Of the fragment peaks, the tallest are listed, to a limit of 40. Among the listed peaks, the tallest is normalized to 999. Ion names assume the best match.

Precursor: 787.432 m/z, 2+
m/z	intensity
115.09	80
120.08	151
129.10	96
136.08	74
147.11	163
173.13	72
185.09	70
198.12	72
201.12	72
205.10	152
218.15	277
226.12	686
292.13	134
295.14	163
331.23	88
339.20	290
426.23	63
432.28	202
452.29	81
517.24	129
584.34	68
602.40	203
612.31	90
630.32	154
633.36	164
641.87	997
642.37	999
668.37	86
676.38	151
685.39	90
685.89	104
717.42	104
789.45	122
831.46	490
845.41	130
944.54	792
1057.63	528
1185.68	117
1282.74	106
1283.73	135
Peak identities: 147.11 y1 +K, 218.15 y2 +A, 331.23 y3 +I, 432.28 y4 +T, 831.46 y8, 944.54 y9 +I, 1057.63 y10 +I, 1185.68 y11 +Q, 1282.74 y12 +P, 641.87 y12++, 685.39 y13++ +S, 205.10 b2 +FG, 292.13 b3 +S, 517.24 b5 +PQ, 630.32 b6 +I, 129.10 y1-H2O, 201.12 y2-NH3, 584.34 y11-H2O++, 633.36 y12-NH3++, 676.38 y13-H2O++, 612.31 b6-H2O, 185.09 internal-SP, 198.12 internal-PQ-CO, 226.12 internal-PQ, 339.20 internal-PQI, 426.23 internal-SPQI, 452.29 internal-PQII, 120.08 F immonium, 642.37 y12++ iso1, 685.89 y13++ iso1, 1283.73 y12 iso1
Possible identities:
1) FGSPQIINDGITIAK [very strong]
Theoretical neutral mass: 1572.8512 Da; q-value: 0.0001; Protein's organism: Synechocystis sp.; Precursor neutral mass: 1572.849 Da; Order not fixed by the main ion series: F1-G2, N8-I11

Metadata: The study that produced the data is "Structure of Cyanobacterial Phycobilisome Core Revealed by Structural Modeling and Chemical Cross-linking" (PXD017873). Derived from Synechocystis sp. PCC 6803 substr. GT-S. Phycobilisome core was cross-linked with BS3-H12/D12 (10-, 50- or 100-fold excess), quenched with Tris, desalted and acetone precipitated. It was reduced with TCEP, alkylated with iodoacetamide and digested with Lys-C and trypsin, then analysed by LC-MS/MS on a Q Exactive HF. Sample details: treatment: BS3 chemical cross-linking. Digestion enzyme: trypsin. Acquisition was done on Q Exactive HF.